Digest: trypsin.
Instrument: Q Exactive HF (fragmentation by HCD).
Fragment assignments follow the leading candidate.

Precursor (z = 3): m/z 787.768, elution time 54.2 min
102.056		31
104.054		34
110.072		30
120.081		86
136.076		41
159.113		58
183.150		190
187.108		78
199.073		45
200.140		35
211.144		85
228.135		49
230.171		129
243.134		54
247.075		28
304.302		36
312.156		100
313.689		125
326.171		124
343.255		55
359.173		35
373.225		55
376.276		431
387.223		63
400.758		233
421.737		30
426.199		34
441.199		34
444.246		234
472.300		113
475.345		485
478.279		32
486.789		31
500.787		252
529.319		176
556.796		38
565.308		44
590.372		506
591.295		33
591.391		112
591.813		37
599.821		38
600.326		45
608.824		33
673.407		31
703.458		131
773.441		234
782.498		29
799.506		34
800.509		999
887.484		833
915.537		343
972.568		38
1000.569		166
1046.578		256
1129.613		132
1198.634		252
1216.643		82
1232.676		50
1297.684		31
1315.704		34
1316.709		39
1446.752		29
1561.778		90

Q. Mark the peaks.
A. y1+ +K(+229.16) 376.276 | y2+ +V 475.345 | y3+ +D 590.372 | y4+ +I 703.458 | y5+ +P 800.509 | y5++ 400.758 | y6+ +D 915.537 | y7+ +M 1046.578 | y9+ +SV 1232.676 | b1+ +(+229.16)-L 343.255 | b2+ +E 472.300 | b3+ +G 529.319 | b5+ +PF 773.441 | b6+ +N 887.484 | b7+ +I 1000.569 | b8+ +E 1129.613 | b9+ +S 1216.643 | b10+ +V 1315.704 | b11+ +M 1446.752 | b12+ +D 1561.778 | y5-H2O+ 782.498 | b9-H2O+ 1198.634 | a7+ 972.568 | int. SV-CO 159.113 | int. PI-CO 183.150 | int. SV 187.108 | int. NI-CO 200.140 | int. PI 211.144 | int. NI 228.135 | int. IE 243.134 | int. MD 247.075 | int. DPI 326.171 | int. PFN 359.173 | int. DPID 441.199 | immonium E 102.056 | immonium M 104.054 | immonium F 120.081 | tag ion 230.171 | b10+ 13C 1316.709

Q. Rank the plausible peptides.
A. (+229.16)-LEGPFNIESVMDPIDVK(+229.16)
Estimated confidence: 0.99

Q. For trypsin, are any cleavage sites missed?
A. It has none.

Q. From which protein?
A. Glypican 6 (Gpc6, A0ABK0M181), residues 334 to 350 (shared; other genes: 1).

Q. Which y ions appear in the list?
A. y1, y2, y3, y4, y5, y6, y7 and y9.